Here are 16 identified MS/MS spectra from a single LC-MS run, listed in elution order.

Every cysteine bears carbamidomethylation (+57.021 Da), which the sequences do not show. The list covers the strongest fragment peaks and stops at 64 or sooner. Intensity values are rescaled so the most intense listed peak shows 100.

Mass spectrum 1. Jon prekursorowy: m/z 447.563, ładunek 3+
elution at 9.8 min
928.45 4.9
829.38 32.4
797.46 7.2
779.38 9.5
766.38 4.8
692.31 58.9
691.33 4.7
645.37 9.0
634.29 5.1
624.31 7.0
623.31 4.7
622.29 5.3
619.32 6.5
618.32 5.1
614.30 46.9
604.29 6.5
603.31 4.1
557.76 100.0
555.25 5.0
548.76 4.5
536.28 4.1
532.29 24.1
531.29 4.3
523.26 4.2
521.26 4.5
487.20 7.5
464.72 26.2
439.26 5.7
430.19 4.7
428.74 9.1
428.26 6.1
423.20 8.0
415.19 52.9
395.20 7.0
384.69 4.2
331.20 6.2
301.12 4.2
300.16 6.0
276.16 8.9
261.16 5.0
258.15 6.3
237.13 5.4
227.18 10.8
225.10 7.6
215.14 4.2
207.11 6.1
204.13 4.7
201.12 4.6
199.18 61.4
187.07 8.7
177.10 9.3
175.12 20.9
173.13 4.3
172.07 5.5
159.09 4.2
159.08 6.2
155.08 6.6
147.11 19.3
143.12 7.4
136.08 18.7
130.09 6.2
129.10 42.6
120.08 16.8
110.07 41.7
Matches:
1) LLGEVHCGSNVR (0.99)
Annotated peaks: 175.12 [y1] | 532.29 [y5] | 692.31 [y6] | 829.38 [y7] | 415.19 [y7++] | 928.45 [y8] | 464.72 [y8++] | 557.76 [y10++] | 614.30 [y11++] | 227.18 [b2] | 548.76 [y10-H2O++] | 199.18 [a2] | 159.08 [internal-GE-CO] | 187.07 [internal-GE] | 237.13 [internal-VH] | 300.16 [internal-LGE] | 423.20 [internal-GEVH] | 110.07 [imm(H)]

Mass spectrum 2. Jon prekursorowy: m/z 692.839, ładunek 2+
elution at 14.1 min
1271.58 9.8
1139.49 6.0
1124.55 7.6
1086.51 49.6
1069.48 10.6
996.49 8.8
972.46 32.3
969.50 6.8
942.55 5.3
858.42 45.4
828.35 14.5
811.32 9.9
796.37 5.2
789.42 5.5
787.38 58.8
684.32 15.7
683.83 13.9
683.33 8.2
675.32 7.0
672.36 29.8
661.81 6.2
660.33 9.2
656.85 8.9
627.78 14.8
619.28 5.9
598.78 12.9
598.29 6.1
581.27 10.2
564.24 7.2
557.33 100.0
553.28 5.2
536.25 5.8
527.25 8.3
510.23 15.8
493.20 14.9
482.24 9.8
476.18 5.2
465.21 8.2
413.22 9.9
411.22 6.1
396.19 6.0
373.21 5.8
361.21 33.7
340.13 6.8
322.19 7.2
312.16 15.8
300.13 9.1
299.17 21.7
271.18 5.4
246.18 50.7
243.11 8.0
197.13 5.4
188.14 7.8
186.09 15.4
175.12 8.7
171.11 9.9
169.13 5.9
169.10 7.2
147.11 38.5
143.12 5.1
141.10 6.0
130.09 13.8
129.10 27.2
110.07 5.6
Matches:
1) LGQNNADDPVDVK (0.99)
Annotated peaks: 147.11 [y1] | 246.18 [y2] | 361.21 [y3] | 557.33 [y5] | 672.36 [y6] | 787.38 [y7] | 858.42 [y8] | 972.46 [y9] | 1086.51 [y10] | 1271.58 [y12] | 171.11 [b2] | 299.17 [b3] | 413.22 [b4] | 527.25 [b5] | 598.29 [b6] | 828.35 [b8] | 1139.49 [b11] | 129.10 [y1-H2O] | 130.09 [y1-NH3] | 1069.48 [y10-NH3] | 598.78 [y11-H2O++] | 627.78 [y12-NH3++] | 396.19 [b4-NH3] | 510.23 [b5-NH3] | 581.27 [b6-NH3] | 811.32 [b8-NH3] | 143.12 [a2] | 271.18 [a3] | 683.83 [p-H2O++] | 684.32 [p-NH3++] | 169.13 [internal-PV-CO] | 186.09 [internal-GQ] | 197.13 [internal-PV] | 243.11 [internal-QN] | 300.13 [internal-GQN] | 312.16 [internal-DPV] | 411.22 [internal-PVDV]

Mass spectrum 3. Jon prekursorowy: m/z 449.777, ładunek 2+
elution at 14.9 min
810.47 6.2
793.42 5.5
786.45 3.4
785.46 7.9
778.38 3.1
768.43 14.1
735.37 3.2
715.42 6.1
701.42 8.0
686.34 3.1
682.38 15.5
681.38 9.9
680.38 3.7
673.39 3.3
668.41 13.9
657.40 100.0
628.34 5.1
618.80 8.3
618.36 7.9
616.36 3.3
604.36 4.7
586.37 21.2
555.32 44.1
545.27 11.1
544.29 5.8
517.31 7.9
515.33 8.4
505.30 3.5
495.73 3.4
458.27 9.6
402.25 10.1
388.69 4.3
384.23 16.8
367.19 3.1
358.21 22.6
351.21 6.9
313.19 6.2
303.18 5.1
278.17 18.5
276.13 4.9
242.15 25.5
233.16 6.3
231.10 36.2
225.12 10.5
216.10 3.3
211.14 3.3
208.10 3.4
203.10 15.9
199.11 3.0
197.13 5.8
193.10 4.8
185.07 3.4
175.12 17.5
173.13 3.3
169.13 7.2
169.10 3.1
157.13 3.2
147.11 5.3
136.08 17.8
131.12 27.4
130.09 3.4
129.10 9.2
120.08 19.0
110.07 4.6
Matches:
1) LQAALVQR (0.99)
Annotated peaks: 175.12 [y1] | 303.18 [y2] | 402.25 [y3] | 515.33 [y4] | 586.37 [y5] | 657.40 [y6] | 785.46 [y7] | 242.15 [b2] | 313.19 [b3] | 768.43 [y7-NH3] | 225.12 [b2-NH3] | 367.19 [b4-NH3]

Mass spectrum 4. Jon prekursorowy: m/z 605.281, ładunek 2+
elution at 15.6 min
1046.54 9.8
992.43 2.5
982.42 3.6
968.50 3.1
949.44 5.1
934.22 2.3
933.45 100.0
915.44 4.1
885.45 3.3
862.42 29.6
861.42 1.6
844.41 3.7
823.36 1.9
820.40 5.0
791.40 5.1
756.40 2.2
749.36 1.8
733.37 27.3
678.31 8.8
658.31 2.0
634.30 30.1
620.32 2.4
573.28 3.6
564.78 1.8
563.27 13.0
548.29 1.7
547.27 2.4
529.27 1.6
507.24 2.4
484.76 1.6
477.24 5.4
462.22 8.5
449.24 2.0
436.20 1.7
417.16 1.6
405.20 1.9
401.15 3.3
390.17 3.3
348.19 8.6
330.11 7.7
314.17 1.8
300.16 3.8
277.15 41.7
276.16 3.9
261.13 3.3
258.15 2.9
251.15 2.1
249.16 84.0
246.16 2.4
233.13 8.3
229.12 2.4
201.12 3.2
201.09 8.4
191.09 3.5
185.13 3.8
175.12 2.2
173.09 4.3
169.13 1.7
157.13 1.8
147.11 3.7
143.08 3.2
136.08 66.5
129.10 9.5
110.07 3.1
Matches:
1) EAM(ox)ALMAEAEK (0.90)
Annotated peaks: 147.11 [y1] | 276.16 [y2] | 547.27 [y5] | 678.31 [y6] | 791.40 [y7] | 201.09 [b2] | 129.10 [y1-H2O] | 258.15 [y2-H2O] | 529.27 [y5-H2O] | 330.11 [b3-H2O] | 401.15 [b4-H2O] | 173.09 [a2] | 573.28 [p-CH4SO++]
Looks chimeric with: YLAEVATGEEK [z=2] - 277.15 [b2] | 348.19 [b3] | 405.20 [y3] | 462.22 [y4] | 477.24 [b4] | 563.27 [y5] | 634.30 [y6] | 733.37 [y7] | 862.42 [y8] | 933.45 [y9] | 1046.54 [y10]

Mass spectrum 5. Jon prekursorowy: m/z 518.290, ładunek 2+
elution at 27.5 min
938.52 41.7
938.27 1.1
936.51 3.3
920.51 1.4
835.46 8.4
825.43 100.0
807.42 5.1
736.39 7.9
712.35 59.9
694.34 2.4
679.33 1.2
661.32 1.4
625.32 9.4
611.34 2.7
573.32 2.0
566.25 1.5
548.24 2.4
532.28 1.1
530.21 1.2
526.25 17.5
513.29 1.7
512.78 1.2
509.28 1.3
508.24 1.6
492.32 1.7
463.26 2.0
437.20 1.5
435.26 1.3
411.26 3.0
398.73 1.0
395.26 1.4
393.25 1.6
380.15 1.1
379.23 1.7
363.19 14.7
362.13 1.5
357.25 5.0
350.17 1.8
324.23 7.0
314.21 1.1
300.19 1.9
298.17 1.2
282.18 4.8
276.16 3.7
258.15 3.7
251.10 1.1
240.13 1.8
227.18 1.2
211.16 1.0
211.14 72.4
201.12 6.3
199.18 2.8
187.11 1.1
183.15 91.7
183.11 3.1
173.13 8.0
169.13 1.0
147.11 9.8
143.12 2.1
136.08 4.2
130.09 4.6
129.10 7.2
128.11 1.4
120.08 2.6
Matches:
1) VTVYTDPLK (0.90)
Annotated peaks: 147.11 [y1] | 357.25 [y3] | 573.32 [y5] | 736.39 [y6] | 835.46 [y7] | 936.51 [y8] | 201.12 [b2] | 300.19 [b3] | 463.26 [b4] | 679.33 [b6] | 129.10 [y1-H2O] | 130.09 [y1-NH3] | 183.11 [b2-H2O] | 282.18 [b3-H2O] | 661.32 [b6-H2O] | 173.13 [a2] | 435.26 [a4] | 509.28 [p-H2O++] | 136.08 [imm(Y)]
Looks chimeric with: PLISVYSEK [z=2] - 211.14 [b2] | 276.16 [y2] | 324.23 [b3] | 363.19 [y3] | 411.26 [b4] | 526.25 [y4] | 625.32 [y5] | 712.35 [y6] | 825.43 [y7] | 938.52 [y8]

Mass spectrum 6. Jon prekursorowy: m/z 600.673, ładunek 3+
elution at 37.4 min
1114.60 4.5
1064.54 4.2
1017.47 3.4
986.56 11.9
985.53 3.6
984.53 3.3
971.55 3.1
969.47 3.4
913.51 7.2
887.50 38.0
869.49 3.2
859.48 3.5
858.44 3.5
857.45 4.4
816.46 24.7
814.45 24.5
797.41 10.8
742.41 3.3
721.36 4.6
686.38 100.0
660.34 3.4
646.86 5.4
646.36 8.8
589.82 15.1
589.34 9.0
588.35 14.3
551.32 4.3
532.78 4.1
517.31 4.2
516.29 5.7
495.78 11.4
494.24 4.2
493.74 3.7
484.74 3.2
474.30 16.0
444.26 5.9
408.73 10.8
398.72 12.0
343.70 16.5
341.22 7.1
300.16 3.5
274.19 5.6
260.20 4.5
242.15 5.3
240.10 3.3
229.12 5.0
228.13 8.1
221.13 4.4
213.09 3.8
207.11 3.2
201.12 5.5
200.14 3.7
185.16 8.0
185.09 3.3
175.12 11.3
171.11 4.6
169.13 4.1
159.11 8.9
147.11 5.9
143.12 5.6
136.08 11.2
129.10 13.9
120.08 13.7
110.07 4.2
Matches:
1) KVFAAAVEAVQPDTVVR (0.99)
Annotated peaks: 175.12 [y1] | 274.19 [y2] | 474.30 [y4] | 686.38 [y6] | 343.70 [y6++] | 814.45 [y7] | 913.51 [y8] | 517.31 [b5] | 588.35 [b6] | 816.46 [b8] | 408.73 [b8++] | 887.50 [b9] | 444.26 [b9++] | 986.56 [b10] | 797.41 [y7-NH3] | 398.72 [y7-H2O++] | 869.49 [b9-H2O] | 143.12 [internal-AV-CO] | 171.11 [internal-AV] | 185.09 [internal-PD-CO] | 200.14 [internal-VQ-CO] | 201.12 [internal-TV] | 213.09 [internal-PD] | 228.13 [internal-VQ] | 229.12 [internal-VE] | 242.15 [internal-AAV] | 300.16 [internal-AVE] | 120.08 [imm(F)]

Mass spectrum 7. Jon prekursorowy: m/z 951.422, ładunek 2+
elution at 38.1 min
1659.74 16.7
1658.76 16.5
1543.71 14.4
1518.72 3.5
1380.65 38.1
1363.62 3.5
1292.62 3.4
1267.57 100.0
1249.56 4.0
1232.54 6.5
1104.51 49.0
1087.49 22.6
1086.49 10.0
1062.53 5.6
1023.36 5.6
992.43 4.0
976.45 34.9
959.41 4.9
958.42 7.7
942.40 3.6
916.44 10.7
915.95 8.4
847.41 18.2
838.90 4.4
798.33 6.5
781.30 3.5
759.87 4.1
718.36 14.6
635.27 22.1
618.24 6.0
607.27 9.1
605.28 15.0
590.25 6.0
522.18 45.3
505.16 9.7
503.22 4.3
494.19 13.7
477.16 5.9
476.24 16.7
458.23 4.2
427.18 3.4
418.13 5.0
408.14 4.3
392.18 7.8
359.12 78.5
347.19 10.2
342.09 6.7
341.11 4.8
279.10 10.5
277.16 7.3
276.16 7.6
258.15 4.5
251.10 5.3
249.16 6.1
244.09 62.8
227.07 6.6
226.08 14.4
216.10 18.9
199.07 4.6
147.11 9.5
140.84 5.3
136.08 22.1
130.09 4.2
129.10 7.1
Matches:
1) NEDYLYQEELEEAEK (0.99)
Annotated peaks: 147.11 [y1] | 276.16 [y2] | 347.19 [y3] | 476.24 [y4] | 605.28 [y5] | 718.36 [y6] | 847.41 [y7] | 976.45 [y8] | 1104.51 [y9] | 1267.57 [y10] | 1380.65 [y11] | 1543.71 [y12] | 1658.76 [y13] | 244.09 [b2] | 359.12 [b3] | 522.18 [b4] | 635.27 [b5] | 798.33 [b6] | 129.10 [y1-H2O] | 130.09 [y1-NH3] | 258.15 [y2-H2O] | 458.23 [y4-H2O] | 1086.49 [y9-H2O] | 1087.49 [y9-NH3] | 1249.56 [y10-H2O] | 1363.62 [y11-NH3] | 226.08 [b2-H2O] | 227.07 [b2-NH3] | 341.11 [b3-H2O] | 342.09 [b3-NH3] | 505.16 [b4-NH3] | 618.24 [b5-NH3] | 781.30 [b6-NH3] | 216.10 [a2] | 494.19 [a4] | 607.27 [a5] | 942.40 [p-H2O++] | 249.16 [internal-YL-CO] | 251.10 [internal-DY-CO] | 277.16 [internal-YL] | 279.10 [internal-DY] | 392.18 [internal-DYL] | 408.14 [internal-EDY] | 136.08 [imm(Y)]

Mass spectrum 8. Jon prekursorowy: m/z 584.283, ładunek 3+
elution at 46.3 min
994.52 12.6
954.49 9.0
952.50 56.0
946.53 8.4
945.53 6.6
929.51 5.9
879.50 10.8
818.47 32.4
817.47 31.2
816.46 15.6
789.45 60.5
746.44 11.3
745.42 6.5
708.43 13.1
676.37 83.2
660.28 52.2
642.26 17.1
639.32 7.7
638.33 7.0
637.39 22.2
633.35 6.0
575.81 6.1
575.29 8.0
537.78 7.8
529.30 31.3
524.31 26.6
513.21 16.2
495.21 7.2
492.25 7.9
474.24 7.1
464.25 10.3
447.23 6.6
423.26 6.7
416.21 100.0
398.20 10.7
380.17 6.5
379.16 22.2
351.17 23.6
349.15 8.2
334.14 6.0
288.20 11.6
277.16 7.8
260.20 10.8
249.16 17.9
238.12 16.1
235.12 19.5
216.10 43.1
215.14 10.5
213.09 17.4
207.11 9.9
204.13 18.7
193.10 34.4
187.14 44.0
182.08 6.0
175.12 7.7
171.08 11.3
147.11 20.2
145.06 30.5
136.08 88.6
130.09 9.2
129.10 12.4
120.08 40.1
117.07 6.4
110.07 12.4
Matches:
1) HPYDFPDGNALTYIK (0.90)
Annotated peaks: 147.11 [y1] | 260.20 [y2] | 423.26 [y3] | 524.31 [y4] | 637.39 [y5] | 708.43 [y6] | 879.50 [y8] | 994.52 [y9] | 235.12 [b2] | 513.21 [b4] | 660.28 [b5] | 129.10 [y1-H2O] | 130.09 [y1-NH3] | 537.78 [y10-NH3++] | 380.17 [b3-H2O] | 495.21 [b4-H2O] | 642.26 [b5-H2O] | 110.07 [imm(H)] | 120.08 [imm(F)] | 136.08 [imm(Y)]
Looks chimeric with: SGAYLFLPDGK [z=2] - 145.06 [b2] | 204.13 [y2] | 216.10 [b3] | 379.16 [b4] | 416.21 [y4] | 492.25 [b5] | 529.30 [y5] | 676.37 [y6] | 789.45 [y7]

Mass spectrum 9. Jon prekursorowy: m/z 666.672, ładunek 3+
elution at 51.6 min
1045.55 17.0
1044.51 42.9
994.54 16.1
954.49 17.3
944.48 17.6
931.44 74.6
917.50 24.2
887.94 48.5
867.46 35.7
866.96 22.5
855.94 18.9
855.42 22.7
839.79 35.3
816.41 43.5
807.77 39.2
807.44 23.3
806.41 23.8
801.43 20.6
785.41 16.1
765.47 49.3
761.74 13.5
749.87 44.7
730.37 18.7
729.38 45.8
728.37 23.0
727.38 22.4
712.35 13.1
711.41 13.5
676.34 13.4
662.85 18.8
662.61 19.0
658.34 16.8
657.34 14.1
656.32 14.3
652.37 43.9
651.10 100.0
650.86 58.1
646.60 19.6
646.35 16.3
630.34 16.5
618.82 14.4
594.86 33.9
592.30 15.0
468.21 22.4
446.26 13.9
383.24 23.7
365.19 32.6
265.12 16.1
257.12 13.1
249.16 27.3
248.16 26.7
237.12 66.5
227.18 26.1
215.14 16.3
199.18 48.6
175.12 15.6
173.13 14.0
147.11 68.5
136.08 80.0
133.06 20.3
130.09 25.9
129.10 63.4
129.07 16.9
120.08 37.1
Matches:
1) ELQDLGAQVLDSPADVAEK (0.90)
Annotated peaks: 147.11 [y1] | 446.26 [y4] | 729.38 [y7] | 365.19 [y7++] | 816.41 [y8] | 931.44 [y9] | 1044.51 [y10] | 656.32 [b6] | 855.42 [b8] | 954.49 [b9] | 129.10 [y1-H2O] | 130.09 [y1-NH3] | 712.35 [y7-NH3] | 662.85 [y13-H2O++] | 468.21 [b4-H2O] | 215.14 [a2] | 257.12 [internal-GAQ]

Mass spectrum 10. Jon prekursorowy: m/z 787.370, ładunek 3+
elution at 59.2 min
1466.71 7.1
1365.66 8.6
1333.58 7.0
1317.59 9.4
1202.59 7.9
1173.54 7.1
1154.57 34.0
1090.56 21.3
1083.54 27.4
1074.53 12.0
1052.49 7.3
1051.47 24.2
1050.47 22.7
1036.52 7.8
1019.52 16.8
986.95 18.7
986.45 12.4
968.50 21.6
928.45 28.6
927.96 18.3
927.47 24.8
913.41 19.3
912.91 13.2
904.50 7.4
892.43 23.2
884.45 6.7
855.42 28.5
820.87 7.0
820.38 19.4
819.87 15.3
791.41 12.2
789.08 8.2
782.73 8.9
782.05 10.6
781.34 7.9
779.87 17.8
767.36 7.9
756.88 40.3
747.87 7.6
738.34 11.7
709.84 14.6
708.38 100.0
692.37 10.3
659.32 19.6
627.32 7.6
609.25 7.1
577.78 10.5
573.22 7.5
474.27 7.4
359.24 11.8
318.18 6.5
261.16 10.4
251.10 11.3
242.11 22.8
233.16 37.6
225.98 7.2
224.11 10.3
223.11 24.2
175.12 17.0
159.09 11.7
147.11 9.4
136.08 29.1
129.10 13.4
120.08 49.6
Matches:
1) FLGAFWYAACHETNPTGVYR (0.99)
Annotated peaks: 175.12 [y1] | 692.37 [y6] | 1036.52 [y9] | 1333.58 [y11] | 738.34 [y13++] | 819.87 [y14++] | 912.91 [y15++] | 986.45 [y16++] | 1050.47 [y18++] | 261.16 [b2] | 318.18 [b3] | 233.16 [a2] | 120.08 [imm(F)] | 136.08 [imm(Y)] | 159.09 [imm(W)] | 820.38 [y14++ M+1] | 913.41 [y15++ M+1] | 986.95 [y16++ M+1]

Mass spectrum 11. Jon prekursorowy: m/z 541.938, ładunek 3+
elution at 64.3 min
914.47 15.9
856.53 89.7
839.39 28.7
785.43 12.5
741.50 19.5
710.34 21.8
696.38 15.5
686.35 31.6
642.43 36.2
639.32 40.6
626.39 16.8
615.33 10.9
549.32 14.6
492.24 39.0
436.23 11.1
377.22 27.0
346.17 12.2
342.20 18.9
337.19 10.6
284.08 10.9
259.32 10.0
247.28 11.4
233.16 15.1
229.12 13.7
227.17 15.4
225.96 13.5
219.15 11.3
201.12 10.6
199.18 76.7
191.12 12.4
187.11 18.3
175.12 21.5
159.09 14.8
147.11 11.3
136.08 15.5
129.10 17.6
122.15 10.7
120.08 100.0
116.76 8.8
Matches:
1) FPLEQAVEAFDTTR (0.99)
Annotated peaks: 175.12 [y1] | 377.22 [y3] | 492.24 [y4] | 639.32 [y5] | 710.34 [y6] | 839.39 [y7] | 615.33 [b5] | 686.35 [b6] | 785.43 [b7] | 914.47 [b8] | 120.08 [imm(F)]

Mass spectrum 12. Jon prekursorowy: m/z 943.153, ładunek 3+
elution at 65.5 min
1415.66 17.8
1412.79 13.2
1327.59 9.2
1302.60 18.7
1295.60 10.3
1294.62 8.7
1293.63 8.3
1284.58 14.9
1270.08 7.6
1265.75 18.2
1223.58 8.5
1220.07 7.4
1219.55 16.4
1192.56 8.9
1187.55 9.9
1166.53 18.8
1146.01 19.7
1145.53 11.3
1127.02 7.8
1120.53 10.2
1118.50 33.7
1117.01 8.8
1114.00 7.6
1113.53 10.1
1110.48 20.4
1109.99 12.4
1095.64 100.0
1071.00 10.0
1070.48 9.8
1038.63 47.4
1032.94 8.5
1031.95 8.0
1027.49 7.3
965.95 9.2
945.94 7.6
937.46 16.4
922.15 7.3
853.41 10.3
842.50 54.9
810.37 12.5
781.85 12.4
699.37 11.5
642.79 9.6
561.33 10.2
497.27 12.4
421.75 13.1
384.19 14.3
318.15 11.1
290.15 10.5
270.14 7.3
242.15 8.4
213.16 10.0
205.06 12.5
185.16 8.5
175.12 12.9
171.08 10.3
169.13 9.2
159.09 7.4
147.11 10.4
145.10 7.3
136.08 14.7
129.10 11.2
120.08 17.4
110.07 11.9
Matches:
1) IVSYHVSGCDPSIM(ox)GIGPVPAITEALK (0.90)
Annotated peaks: 147.11 [y1] | 561.33 [y5] | 842.50 [y8] | 421.75 [y8++] | 1038.63 [y10] | 1095.64 [y11] | 1265.75 [y13] | 1412.79 [y14] | 213.16 [b2] | 1118.50 [b10] | 1302.60 [b12] | 1415.66 [b13] | 781.85 [b14++] | 810.37 [b15++] | 129.10 [y1-H2O] | 1284.58 [b12-H2O] | 642.79 [b12-H2O++] | 185.16 [a2] | 937.46 [p-NH3+++] | 205.06 [internal-M(ox)G] | 318.15 [internal-IM(ox)G] | 110.07 [imm(H)] | 136.08 [imm(Y)]

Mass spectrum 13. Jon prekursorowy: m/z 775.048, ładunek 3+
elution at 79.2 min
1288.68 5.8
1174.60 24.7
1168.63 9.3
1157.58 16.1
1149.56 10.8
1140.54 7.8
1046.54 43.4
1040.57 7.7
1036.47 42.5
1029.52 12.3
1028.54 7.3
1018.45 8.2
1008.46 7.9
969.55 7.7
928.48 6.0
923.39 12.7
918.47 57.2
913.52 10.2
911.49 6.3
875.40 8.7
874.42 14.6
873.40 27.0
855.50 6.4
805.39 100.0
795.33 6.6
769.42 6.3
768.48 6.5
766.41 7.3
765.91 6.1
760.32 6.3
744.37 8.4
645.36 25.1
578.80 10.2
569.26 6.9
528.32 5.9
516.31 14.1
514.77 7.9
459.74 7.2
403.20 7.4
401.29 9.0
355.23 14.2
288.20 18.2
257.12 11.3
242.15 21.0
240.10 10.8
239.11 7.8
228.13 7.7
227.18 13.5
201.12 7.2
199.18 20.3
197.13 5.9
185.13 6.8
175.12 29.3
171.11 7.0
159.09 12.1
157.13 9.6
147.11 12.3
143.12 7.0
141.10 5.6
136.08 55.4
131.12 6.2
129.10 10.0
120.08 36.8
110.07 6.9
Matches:
1) ILQMEEEYIQQICEDIIR (0.99)
Annotated peaks: 175.12 [y1] | 288.20 [y2] | 401.29 [y3] | 516.31 [y4] | 645.36 [y5] | 805.39 [y6] | 403.20 [y6++] | 918.47 [y7] | 459.74 [y7++] | 1046.54 [y8] | 1174.60 [y9] | 227.18 [b2] | 355.23 [b3] | 744.37 [b6] | 873.40 [b7] | 1036.47 [b8] | 1149.56 [b9] | 1029.52 [y8-NH3] | 514.77 [y8-H2O++] | 1157.58 [y9-NH3] | 578.80 [y9-H2O++] | 1018.45 [b8-H2O] | 199.18 [a2] | 242.15 [internal-LQ] | 257.12 [internal-QQ] | 136.08 [imm(Y)]

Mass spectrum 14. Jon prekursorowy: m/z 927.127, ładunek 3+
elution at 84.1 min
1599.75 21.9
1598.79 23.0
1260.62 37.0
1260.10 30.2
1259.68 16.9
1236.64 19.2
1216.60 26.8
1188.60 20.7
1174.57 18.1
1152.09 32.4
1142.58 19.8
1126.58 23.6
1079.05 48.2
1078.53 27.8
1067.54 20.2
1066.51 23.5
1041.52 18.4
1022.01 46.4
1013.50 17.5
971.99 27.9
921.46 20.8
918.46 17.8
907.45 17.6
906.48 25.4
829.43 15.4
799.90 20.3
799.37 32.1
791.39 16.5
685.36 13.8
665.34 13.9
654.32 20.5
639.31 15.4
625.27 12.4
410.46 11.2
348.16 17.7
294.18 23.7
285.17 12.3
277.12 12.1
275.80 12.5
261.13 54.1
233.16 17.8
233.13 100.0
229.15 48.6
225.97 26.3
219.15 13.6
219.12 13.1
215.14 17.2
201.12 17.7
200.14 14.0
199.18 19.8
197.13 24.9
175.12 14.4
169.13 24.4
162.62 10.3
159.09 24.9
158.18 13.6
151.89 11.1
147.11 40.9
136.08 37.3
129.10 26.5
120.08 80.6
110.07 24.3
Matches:
1) M(ox)LSEFITETIFSQGLHTYLEEFK (0.90)
Annotated peaks: 147.11 [y1] | 294.18 [y2] | 665.34 [y5] | 1066.51 [y8] | 1236.64 [y10] | 1598.79 [y13] | 799.90 [y13++] | 1022.01 [y17++] | 1152.09 [y19++] | 1216.60 [y20++] | 1260.10 [y21++] | 261.13 [b2] | 348.16 [b3] | 129.10 [y1-H2O] | 791.39 [y13-NH3++] | 1013.50 [y17-NH3++] | 197.13 [b2-CH4SO] | 233.13 [a2] | 921.46 [p-NH3+++] | 201.12 [internal-LS] | 215.14 [internal-IT] | 277.12 [internal-EF] | 110.07 [imm(H)] | 120.08 [imm(F)] | 136.08 [imm(Y)]

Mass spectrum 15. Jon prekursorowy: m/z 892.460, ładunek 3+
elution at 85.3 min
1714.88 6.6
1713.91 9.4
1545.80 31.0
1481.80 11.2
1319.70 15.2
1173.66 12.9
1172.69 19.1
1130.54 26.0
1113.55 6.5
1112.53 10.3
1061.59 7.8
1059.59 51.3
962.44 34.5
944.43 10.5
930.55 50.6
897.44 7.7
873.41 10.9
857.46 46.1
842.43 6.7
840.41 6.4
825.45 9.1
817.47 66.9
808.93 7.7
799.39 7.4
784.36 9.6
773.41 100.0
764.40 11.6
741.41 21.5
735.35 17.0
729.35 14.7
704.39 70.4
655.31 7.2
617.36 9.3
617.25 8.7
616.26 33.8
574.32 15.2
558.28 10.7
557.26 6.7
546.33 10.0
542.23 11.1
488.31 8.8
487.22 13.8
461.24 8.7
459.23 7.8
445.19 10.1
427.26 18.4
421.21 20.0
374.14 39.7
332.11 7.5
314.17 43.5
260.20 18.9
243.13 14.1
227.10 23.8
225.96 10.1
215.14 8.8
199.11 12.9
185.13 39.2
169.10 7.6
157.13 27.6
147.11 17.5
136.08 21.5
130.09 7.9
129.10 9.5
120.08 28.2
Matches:
1) ALELFSDDAPAPEM(ox)LEILSEDILK (0.90)
Annotated peaks: 147.11 [y1] | 260.20 [y2] | 488.31 [y4] | 617.36 [y5] | 704.39 [y6] | 817.47 [y7] | 930.55 [y8] | 1059.59 [y9] | 1172.69 [y10] | 1319.70 [y11] | 1545.80 [y13] | 773.41 [y13++] | 808.93 [y14++] | 1713.91 [y15] | 857.46 [y15++] | 185.13 [b2] | 314.17 [b3] | 427.26 [b4] | 574.32 [b5] | 962.44 [b9] | 1130.54 [b11] | 129.10 [y1-H2O] | 130.09 [y1-NH3] | 741.41 [y13-CH4SO++] | 764.40 [y13-H2O++] | 825.45 [y15-CH4SO++] | 944.43 [b9-H2O] | 1112.53 [b11-H2O] | 157.13 [a2] | 546.33 [a5] | 169.10 [internal-AP] | 199.11 [internal-PE-CO] | 215.14 [internal-LE-CO] | 227.10 [internal-PE] | 243.13 [internal-LE] | 332.11 [internal-SED] | 374.14 [internal-PEM(ox)] | 487.22 [internal-PEM(ox)L] | 542.23 [internal-PAPEM(ox)] | 616.26 [internal-PEM(ox)LE] | 655.31 [internal-PAPEM(ox)L] | 729.35 [internal-PEM(ox)LEI] | 120.08 [imm(F)]

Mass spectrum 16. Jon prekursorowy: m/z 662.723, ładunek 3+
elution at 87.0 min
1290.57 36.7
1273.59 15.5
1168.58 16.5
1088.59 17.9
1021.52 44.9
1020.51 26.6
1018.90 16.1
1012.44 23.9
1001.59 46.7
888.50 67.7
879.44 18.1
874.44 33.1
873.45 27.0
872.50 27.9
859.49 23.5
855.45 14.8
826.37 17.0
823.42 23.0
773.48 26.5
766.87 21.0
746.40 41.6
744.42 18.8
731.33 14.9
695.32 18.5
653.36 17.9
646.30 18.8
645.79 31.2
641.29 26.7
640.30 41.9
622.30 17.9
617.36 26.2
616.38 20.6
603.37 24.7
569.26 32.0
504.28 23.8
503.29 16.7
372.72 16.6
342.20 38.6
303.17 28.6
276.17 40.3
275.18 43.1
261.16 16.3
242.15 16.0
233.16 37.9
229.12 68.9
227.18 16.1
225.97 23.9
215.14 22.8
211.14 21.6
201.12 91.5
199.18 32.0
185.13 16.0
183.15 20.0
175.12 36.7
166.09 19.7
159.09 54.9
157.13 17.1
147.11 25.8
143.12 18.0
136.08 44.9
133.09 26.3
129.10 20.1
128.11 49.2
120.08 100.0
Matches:
1) FIIEIQQIIDGLITELK (0.99)
Annotated peaks: 147.11 [y1] | 603.37 [y5] | 773.48 [y7] | 888.50 [y8] | 1001.59 [y9] | 261.16 [b2] | 503.29 [b4] | 616.38 [b5] | 744.42 [b6] | 872.50 [b7] | 129.10 [y1-H2O] | 855.45 [b7-NH3] | 233.16 [a2] | 342.20 [internal-IID] | 120.08 [imm(F)]

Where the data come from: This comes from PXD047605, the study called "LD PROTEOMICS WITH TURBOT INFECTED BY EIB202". The sample comes from Scophthalmus maximus. Sample details: material: liver lipid droplets; time: 48 hours post-injection; treatment: PBS injection (control). enzyme=trypsin. Note that the data were acquired on Q Exactive HF with HCD fragmentation.